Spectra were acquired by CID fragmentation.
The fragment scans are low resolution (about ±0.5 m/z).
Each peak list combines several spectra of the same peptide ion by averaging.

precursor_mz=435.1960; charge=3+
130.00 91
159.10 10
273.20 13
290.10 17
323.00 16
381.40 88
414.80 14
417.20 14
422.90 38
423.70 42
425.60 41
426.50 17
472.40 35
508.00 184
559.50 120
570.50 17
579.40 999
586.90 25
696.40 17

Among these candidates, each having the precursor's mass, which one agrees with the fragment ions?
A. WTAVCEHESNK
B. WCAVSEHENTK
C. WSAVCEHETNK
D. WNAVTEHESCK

Option B: WCAVSEHENTK.

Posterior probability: 99%
Explained peaks: 130.00 is y1-17; 290.10 is b2; 422.90 is y7(2+); 472.40 is y8(2+); 508.00 is y9(2+); 559.50 is y10(2+); 579.40 is b10(2+)